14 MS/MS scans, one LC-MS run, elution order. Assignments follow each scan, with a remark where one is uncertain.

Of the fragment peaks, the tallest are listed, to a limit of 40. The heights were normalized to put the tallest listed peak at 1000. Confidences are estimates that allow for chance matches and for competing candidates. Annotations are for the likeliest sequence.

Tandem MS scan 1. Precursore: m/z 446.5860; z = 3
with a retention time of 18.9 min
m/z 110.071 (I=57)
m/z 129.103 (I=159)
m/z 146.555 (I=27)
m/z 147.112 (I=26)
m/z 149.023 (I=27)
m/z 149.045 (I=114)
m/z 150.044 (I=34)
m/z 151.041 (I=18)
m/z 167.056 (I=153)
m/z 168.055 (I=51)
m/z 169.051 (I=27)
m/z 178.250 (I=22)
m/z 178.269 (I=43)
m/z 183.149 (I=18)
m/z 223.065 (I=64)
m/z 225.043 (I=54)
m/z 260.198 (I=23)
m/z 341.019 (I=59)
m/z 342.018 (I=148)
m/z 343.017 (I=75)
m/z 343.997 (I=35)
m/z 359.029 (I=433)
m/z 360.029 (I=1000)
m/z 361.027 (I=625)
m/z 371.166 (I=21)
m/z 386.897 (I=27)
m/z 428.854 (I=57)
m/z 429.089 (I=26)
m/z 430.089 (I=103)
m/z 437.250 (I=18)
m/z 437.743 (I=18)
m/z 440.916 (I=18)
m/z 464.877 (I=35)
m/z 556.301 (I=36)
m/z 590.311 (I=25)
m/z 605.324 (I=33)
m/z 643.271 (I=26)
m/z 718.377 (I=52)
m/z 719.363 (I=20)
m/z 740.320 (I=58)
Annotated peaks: 147.112 y1 +K, 260.198 y2 +L, 590.311 y6, 718.377 y8 +GA, 605.324 y12²⁺, 129.103 y1-H2O, 437.743 b9-H2O²⁺, 440.916 precursor-NH3³⁺
Assignment: KVYTKGAGSGELK, probability 85%
Taxon: Homo sapiens | Measured neutral mass: 1336.736 Da

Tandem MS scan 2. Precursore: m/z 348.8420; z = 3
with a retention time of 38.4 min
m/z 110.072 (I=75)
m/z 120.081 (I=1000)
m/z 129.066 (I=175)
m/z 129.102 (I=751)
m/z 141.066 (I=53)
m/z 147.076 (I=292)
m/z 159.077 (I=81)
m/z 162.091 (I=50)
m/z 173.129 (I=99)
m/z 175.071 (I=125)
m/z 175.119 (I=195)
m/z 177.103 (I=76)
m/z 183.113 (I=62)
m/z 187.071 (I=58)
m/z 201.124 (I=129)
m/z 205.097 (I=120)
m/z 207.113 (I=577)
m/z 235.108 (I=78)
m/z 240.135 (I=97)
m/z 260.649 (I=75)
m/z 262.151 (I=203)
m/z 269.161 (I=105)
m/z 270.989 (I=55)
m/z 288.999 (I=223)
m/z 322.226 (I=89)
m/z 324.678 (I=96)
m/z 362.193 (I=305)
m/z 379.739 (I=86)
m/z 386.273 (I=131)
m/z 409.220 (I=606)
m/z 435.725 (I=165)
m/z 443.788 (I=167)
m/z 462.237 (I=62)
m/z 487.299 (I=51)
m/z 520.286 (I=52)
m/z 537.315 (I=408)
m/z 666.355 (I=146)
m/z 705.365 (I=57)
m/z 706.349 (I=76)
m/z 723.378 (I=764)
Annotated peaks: 175.119 y1 +R, 262.151 y2 +S, 409.220 y3 +F, 537.315 y4 +K, 269.161 y4²⁺, 666.355 y5 +E, 723.378 y6 +G, 362.193 y6²⁺, 435.725 y7²⁺ +F, 175.071 b2 +SS, 520.286 y4-NH3, 260.649 y4-NH3²⁺, 324.678 y5-H2O²⁺, 705.365 y6-H2O, 706.349 y6-NH3, 147.076 a2, 159.077 GE-CO internal, 177.103 FG-CO internal, 187.071 GE internal, 205.097 FG internal, 207.113 SF-CO internal, 235.108 SF internal, 462.237 FGEK internal, 120.081 Imm-F
Assignment: SSFGEKFSR, probability 99%
Taxon: Homo sapiens | Measured neutral mass: 1043.504 Da

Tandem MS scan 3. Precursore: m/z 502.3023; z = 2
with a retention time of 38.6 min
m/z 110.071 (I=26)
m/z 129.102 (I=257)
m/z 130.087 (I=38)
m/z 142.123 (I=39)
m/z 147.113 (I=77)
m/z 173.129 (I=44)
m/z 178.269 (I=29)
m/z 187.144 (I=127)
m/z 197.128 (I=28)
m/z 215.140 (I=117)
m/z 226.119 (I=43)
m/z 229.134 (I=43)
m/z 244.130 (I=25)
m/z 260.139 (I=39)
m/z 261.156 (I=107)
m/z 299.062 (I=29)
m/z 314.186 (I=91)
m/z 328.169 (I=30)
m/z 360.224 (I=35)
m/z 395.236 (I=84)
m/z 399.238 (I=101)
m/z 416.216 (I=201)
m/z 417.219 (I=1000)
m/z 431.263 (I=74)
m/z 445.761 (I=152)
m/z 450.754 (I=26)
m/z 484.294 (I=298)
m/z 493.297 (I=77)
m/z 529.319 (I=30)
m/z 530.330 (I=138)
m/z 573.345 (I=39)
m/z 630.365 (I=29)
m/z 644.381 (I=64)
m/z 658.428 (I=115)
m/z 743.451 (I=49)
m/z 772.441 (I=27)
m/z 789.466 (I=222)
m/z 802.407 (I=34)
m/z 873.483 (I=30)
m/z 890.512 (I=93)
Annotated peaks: nothing assigned
Assignment: not identified
Measured neutral mass: 1002.590 Da

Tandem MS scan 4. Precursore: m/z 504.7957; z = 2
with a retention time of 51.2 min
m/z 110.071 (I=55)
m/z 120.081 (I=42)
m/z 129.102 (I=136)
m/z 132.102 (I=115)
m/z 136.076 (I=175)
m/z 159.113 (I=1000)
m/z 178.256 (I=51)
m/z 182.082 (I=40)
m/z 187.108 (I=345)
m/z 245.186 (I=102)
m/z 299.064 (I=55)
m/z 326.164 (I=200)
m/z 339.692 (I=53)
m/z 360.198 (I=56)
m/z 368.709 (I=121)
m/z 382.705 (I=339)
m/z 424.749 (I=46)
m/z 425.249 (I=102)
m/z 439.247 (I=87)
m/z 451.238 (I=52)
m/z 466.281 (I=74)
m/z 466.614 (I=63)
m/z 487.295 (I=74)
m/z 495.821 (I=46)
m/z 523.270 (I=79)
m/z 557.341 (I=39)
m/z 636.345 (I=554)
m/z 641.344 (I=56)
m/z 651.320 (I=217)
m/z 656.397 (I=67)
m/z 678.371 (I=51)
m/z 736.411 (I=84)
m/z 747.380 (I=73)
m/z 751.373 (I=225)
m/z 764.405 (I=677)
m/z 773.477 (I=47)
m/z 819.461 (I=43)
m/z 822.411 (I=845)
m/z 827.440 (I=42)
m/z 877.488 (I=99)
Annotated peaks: 132.102 y1 +L, 245.186 y2 +I, 451.238 b4, 651.320 b6 +AE, 326.164 b6²⁺, 764.405 b7 +L, 382.705 b7²⁺, 877.488 b8 +I, 439.247 b8²⁺, 747.380 b7-NH3, 736.411 a7, 110.071 Imm-H
Assignment: KANHAELIL, probability 75%
Measured neutral mass: 1007.577 Da

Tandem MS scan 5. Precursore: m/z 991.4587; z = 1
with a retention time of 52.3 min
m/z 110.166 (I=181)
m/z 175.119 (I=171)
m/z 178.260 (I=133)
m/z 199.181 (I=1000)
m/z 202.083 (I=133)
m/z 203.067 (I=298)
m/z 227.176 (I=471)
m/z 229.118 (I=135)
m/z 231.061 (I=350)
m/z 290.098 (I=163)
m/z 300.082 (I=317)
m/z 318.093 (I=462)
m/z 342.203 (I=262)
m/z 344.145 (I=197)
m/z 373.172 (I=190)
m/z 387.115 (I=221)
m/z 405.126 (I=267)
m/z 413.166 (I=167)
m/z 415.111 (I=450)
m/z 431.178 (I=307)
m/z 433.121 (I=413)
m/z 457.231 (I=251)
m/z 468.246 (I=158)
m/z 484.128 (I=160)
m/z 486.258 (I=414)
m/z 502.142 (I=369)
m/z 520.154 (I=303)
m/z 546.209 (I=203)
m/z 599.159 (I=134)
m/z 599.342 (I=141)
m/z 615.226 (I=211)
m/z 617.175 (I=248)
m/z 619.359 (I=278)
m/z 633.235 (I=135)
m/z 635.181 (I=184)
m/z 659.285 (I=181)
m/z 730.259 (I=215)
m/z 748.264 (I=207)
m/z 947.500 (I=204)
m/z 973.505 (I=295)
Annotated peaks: 227.176 b2 +II, 342.203 b3 +D, 457.231 b4 +D, 659.285 b6 +SD, 431.178 y4-NH3, 633.235 y6-NH3, 748.264 y7-NH3, 199.181 a2, 290.098 SDS internal, 300.082 DDS-H2O internal, 318.093 DDS internal, 344.145 IDD internal, 405.126 DSDS internal, 433.121 DDSD internal
Assignment: IIDDSDSNL, probability 40%; or ILDDSDSNL, probability 40%; or DSDLLDSQV, probability 5%
Measured neutral mass: 990.451 Da
Another precursor seems to contribute: ATAELIMSR, charge 1, m/z 991.52; its peaks: 175.119 y1, 373.172 b4, 486.258 b5, 599.342 b6, 619.359 y5

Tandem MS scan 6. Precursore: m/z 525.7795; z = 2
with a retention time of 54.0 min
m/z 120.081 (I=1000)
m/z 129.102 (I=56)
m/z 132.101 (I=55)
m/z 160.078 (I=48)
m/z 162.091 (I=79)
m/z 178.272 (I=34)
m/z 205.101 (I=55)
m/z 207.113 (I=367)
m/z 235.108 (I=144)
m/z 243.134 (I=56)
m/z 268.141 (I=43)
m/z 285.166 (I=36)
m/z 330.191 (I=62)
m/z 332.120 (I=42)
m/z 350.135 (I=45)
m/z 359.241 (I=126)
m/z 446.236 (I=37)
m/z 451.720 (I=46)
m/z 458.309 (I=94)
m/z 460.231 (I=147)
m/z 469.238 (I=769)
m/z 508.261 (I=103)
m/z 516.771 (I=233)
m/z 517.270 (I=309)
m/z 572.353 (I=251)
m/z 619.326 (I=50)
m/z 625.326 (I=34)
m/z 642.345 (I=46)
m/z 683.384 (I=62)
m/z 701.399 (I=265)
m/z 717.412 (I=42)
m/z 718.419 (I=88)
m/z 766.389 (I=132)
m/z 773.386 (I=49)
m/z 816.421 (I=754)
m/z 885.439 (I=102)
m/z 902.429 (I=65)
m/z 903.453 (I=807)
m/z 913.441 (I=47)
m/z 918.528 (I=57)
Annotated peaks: nothing assigned
Assignment: none found
Measured neutral mass: 1049.544 Da
Seems to contain ions of: FSDENVRAI, charge 2, m/z 525.76; its peaks: 132.101 y1, 235.108 b2, 350.135 b3, 359.241 y3, 458.309 y4, 572.353 y5, 701.399 y6, 816.421 y7, 903.453 y8

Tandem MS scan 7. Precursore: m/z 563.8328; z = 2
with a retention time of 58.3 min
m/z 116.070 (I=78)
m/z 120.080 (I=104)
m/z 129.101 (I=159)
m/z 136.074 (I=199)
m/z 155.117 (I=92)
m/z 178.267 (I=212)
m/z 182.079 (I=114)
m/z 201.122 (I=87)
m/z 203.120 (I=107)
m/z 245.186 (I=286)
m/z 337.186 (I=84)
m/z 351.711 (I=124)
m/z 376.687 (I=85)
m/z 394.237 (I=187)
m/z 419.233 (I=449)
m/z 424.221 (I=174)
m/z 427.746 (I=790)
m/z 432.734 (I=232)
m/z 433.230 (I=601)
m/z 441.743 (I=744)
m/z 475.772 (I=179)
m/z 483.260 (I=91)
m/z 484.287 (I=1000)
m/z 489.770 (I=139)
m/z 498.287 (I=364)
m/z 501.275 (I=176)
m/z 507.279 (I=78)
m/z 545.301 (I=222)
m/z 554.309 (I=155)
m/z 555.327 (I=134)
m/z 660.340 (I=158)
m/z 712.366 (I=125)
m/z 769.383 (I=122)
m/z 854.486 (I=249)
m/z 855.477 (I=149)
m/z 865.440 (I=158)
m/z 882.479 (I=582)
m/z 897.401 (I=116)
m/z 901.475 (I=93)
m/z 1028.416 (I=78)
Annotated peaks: 245.186 y2 +IL, 501.275 b4, 712.366 b6 +PN, 769.383 b7 +G, 882.479 b8 +L, 441.743 b8²⁺, 498.287 b9²⁺ +I, 483.260 b4-H2O, 376.687 b7-NH3²⁺, 865.440 b8-NH3, 432.734 b8-H2O²⁺, 433.230 b8-NH3²⁺, 489.770 b9-NH3²⁺, 854.486 a8, 555.327 precursor-NH3²⁺
Assignment: DRKTPNGLIL, probability 85%
Taxon: Homo sapiens | Measured neutral mass: 1125.651 Da

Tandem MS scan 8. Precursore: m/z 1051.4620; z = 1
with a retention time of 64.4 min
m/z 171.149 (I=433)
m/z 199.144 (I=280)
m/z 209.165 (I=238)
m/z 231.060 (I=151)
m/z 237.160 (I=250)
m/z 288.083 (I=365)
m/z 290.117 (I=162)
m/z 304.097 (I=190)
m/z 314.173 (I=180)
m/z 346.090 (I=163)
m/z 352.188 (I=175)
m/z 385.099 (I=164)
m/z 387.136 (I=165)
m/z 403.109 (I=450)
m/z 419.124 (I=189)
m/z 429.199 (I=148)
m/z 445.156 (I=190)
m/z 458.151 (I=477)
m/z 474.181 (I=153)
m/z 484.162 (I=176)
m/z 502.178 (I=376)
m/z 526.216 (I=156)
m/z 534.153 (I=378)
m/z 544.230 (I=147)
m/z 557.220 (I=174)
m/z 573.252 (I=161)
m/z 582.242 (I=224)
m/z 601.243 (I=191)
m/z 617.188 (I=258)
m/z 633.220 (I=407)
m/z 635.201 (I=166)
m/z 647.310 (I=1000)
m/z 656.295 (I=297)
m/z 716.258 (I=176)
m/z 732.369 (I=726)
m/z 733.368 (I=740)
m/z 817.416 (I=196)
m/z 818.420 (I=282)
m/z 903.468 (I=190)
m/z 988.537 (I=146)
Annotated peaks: 199.144 b2 +VV, 314.173 b3 +D, 429.199 b4 +D, 544.230 b5 +D, 601.243 b6 +G, 526.216 b5-H2O, 171.149 a2, 573.252 a6
Assignment: VVDDDGMTSL, probability 90%
Taxon: Homo sapiens | Measured neutral mass: 1050.455 Da

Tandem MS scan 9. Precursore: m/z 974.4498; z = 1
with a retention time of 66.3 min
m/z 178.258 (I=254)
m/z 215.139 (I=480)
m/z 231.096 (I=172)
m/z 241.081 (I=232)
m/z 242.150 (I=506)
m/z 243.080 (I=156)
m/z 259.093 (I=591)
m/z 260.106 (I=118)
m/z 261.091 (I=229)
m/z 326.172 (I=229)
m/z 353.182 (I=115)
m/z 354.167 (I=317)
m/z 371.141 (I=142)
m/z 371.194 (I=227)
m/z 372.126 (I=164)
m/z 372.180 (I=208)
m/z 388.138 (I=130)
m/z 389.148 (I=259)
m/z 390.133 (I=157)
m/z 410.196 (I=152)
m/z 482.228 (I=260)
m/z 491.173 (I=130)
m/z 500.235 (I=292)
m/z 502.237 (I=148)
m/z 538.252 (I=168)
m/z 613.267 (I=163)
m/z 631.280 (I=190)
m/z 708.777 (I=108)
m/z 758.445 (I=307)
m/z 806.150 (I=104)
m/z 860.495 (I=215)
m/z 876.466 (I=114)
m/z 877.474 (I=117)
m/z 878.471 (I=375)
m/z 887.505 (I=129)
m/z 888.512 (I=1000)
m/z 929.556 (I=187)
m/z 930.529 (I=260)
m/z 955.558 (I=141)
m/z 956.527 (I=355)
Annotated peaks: 215.139 y2 +PV, 259.093 b2 +EE, 372.180 b3 +L, 500.235 b4 +Q, 631.280 b5 +M, 326.172 y3-H2O, 482.228 b4-H2O, 613.267 b5-H2O, 231.096 a2, 353.182 ELQ-H2O internal, 371.141 QME-H2O internal, 371.194 ELQ internal, 389.148 QME internal, 502.237 ELQM internal
Assignment: EELQMEPV, probability 90%
Taxon: Homo sapiens | Measured neutral mass: 973.443 Da

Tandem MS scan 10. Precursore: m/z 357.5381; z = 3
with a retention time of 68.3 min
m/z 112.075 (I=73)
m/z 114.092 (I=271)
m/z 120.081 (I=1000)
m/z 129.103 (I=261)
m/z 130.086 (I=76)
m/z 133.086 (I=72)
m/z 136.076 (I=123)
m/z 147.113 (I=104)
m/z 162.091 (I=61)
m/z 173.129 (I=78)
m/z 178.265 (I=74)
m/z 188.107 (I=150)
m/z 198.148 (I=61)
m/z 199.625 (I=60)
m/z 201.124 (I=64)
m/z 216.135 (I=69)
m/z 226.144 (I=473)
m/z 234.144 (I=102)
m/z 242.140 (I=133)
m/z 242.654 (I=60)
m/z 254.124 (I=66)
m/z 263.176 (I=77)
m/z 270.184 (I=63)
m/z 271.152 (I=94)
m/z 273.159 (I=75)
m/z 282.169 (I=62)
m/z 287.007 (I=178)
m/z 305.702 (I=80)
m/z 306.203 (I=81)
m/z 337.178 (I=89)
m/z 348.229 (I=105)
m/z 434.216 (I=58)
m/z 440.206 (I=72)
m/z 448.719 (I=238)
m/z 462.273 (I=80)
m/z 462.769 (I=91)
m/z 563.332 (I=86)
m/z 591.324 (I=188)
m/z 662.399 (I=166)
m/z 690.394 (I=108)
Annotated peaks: nothing assigned
Assignment: none found
Measured neutral mass: 1069.592 Da

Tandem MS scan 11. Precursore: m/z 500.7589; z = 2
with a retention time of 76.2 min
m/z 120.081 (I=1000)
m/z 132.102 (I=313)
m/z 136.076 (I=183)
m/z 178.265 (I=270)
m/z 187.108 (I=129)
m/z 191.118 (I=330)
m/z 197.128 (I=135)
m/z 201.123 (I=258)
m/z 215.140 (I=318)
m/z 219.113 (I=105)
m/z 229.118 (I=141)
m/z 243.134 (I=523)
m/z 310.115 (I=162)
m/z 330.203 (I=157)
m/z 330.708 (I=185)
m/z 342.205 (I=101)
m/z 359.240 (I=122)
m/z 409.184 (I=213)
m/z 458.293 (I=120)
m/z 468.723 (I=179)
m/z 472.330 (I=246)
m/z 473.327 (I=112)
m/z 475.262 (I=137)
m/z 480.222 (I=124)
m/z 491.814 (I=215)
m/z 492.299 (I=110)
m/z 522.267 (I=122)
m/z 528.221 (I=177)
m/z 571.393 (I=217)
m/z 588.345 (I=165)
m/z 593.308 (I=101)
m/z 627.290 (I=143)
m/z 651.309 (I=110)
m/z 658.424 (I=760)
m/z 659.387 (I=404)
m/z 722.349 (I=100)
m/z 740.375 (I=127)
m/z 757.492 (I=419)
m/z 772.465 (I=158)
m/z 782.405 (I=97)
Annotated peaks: 132.102 y1 +L, 782.405 y7, 219.113 b2 +FA, 528.221 b5 +DGH, 627.290 b6 +V, 740.375 b7 +L, 243.134 y2-H2O, 191.118 a2, 310.115 DGH internal, 342.205 VLE internal, 409.184 DGHV internal, 120.081 Imm-F
Assignment: FADGHVLEL, probability 90%
Taxon: Homo sapiens | Measured neutral mass: 999.503 Da

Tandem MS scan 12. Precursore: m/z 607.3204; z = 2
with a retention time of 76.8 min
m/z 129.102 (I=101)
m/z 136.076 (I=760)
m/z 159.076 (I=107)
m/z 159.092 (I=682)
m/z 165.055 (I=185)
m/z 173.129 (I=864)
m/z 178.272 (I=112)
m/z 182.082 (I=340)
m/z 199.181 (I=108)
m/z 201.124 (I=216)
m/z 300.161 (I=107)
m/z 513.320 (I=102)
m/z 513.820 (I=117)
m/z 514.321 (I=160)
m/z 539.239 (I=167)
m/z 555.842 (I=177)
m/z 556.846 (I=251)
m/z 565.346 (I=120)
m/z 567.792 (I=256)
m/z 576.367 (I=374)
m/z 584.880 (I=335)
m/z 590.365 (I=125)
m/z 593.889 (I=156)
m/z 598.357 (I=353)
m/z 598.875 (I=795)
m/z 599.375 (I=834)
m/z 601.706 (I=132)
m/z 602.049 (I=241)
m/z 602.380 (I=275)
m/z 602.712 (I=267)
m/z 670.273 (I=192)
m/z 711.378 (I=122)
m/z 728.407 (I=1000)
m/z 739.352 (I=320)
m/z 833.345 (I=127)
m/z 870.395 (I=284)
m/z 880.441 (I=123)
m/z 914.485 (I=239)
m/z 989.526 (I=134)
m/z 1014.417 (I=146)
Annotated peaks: nothing assigned
Assignment: unassigned
Measured neutral mass: 1212.626 Da

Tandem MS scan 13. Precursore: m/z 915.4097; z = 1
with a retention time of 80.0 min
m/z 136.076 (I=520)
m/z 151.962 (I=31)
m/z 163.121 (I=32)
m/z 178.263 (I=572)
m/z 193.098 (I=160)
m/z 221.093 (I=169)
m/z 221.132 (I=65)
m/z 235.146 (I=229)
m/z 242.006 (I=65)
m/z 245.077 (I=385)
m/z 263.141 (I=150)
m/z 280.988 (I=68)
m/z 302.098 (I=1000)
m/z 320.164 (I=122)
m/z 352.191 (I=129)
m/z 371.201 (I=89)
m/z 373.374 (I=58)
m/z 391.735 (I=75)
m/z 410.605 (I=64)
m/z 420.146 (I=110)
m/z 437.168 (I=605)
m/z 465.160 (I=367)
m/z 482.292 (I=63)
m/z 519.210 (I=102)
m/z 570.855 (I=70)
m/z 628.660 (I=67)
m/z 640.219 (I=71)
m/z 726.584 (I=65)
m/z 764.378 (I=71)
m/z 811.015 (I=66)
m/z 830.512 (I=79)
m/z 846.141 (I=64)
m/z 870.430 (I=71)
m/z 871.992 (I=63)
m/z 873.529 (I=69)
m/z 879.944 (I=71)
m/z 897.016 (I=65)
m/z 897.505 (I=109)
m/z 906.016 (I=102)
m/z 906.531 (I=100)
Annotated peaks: 352.191 y3 +YGL, 245.077 b2 +DE, 302.098 b3 +G, 465.160 b4 +Y, 437.168 a4, 136.076 Imm-Y
Assignment: DEGYVYGL, probability 80%
Measured neutral mass: 914.402 Da

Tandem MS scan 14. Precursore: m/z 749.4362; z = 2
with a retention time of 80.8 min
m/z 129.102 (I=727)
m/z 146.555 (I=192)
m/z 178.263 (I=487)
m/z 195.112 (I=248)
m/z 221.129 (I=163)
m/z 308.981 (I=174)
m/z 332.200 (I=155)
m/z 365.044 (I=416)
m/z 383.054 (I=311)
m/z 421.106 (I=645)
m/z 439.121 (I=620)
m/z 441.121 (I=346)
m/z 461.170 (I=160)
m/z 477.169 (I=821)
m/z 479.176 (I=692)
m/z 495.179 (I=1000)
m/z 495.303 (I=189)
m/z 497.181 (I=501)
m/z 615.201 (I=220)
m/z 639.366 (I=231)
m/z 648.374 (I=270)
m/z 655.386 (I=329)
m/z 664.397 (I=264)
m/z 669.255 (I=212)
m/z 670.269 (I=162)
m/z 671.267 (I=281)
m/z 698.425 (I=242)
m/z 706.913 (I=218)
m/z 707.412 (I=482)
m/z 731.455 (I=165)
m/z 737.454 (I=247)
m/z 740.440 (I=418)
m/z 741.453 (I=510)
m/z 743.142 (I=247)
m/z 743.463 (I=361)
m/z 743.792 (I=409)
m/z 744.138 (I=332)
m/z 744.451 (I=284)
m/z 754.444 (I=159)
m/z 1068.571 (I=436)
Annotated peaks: 655.386 b6, 754.444 b7 +V, 1068.571 b10 +DQA, 648.374 b12²⁺ +KV, 639.366 b12-H2O²⁺, 740.440 precursor-H2O²⁺
Assignment: KNLLDAVDQAKVLA, probability 40%
Measured neutral mass: 1496.858 Da

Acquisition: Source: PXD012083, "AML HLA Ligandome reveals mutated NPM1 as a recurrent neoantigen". Organism of origin: Homo sapiens. The study profiles HLA class I and class II (HLA-DR) ligandomes of primary acute myeloid leukemia tumor samples and two AML cell lines to look for endogenous neoantigens from recurrent shared mutations such as NPM1. Thirteen patient PBMC samples were each measured three times with complementary acquisition methods on an Orbitrap Elite, and the cell lines were measured on a Fusion Lumos. Experimental condition: clinical group: acute myeloid leukemia; extract: HLA-bound peptides (immunoprecipitation). These are peptides measured without any protease digest. For these spectra the fragmentation method was HCD.